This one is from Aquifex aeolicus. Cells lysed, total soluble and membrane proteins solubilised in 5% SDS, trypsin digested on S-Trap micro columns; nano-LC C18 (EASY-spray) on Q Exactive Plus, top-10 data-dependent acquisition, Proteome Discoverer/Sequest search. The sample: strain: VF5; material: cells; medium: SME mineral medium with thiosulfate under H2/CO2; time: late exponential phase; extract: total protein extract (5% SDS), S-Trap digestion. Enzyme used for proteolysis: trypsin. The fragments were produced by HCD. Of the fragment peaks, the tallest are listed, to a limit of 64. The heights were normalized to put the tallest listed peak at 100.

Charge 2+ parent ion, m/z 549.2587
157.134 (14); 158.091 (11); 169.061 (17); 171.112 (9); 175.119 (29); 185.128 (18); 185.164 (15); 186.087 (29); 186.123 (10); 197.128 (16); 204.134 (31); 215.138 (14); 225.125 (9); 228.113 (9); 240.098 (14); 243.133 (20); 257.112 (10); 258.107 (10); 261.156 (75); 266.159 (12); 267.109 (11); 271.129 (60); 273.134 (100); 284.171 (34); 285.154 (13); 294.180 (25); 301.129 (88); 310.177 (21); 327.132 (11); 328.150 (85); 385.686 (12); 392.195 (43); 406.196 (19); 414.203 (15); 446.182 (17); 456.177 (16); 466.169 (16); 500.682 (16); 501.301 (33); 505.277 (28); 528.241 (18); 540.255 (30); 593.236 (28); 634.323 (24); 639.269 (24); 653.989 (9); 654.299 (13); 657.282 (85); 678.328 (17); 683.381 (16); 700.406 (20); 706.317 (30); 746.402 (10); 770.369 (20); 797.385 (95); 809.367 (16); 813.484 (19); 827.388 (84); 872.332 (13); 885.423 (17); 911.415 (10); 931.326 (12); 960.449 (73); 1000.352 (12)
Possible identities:
* HYYELMGGK [confident]
Molecular formula: C50H72N12O14S
Calculated monoisotopic mass: 1096.5012 Da
Mass error: +1.5 ppm
Bonds covered: 7 of 8
Organism: Aquifex aeolicus
Neutral mass: 1096.503 Da
What each peak is: {"204.13": "y2", "261.16": "y3", "392.20": "y4", "505.28": "y5", "634.32": "y6", "797.39": "y7", "960.45": "y8", "301.13": "b2", "593.24": "b4", "706.32": "b5", "186.12": "y2-H2O", "446.18": "b3-H2O", "273.13": "a2", "678.33": "a5", "540.26": "p-H2O++", "406.20": "YEL internal", "456.18": "YYE internal"}